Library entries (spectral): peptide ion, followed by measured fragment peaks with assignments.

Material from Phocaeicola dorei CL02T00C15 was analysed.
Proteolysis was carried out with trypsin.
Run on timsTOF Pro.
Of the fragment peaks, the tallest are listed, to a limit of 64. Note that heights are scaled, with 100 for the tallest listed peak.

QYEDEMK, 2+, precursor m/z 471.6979
247.105 39
247.135 14
264.126 15
268.114 21
269.108 22
275.108 29 b2-NH3
278.146 28
312.165 19
327.173 24
332.134 18
349.173 18
349.674 21
356.110 45
376.100 20
398.216 14
400.220 14
405.187 18
407.196 23 y3
422.193 14
426.234 17
429.200 21
442.272 17
456.205 15
457.718 18
459.274 14
462.691 59 precursor-H2O 2+
463.202 46
463.683 39
469.183 14
488.311 14
516.270 16
522.199 18
522.226 89 y4
523.221 15
537.186 13 int(YEDE)
541.238 24
552.263 15
579.296 13
583.611 19
592.266 21
601.330 26
612.345 19
619.244 17
625.323 14
627.383 15
633.248 53 y5-H2O
635.388 15
647.229 54 b5-H2O
648.249 21
648.259 16
651.264 100 y5
675.362 17
699.358 13
703.395 17
714.294 15
781.273 13
789.386 13
791.420 14
797.287 14 y6-NH3
814.324 18 y6
816.296 15
825.328 17
839.385 24
924.132 17
Estimated probability: 98%